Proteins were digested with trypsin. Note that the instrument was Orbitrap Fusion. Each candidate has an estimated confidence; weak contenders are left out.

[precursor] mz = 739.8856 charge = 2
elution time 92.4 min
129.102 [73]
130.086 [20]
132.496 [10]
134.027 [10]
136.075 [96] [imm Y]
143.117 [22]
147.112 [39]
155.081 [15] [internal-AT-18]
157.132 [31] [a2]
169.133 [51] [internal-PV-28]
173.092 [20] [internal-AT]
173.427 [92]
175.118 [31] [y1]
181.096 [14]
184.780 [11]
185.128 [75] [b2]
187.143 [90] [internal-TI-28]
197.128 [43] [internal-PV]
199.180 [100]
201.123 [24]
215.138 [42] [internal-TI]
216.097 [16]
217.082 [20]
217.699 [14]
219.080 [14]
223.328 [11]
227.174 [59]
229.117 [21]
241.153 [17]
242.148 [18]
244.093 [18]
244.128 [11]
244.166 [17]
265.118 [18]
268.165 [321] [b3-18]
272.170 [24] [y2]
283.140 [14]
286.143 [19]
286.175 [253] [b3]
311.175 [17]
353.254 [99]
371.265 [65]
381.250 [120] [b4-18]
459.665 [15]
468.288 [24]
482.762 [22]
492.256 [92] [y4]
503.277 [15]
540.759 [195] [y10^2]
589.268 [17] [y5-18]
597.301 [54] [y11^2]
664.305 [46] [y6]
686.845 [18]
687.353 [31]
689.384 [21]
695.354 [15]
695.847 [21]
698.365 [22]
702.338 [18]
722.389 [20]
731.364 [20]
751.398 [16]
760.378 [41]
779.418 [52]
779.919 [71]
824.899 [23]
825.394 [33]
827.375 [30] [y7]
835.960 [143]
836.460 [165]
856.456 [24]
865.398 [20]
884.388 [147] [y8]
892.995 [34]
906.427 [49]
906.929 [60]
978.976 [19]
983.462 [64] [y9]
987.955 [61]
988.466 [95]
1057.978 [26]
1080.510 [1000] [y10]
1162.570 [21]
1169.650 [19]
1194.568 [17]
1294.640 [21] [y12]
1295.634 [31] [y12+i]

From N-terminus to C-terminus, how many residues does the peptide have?
14 residues in total.

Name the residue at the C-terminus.
Arginine (R)

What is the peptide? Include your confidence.
* IATIPVGYGDGYPR (firm, 99%)

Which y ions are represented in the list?
y1, y2, y4, y6, y7, y8, y9, y10, y11 and y12.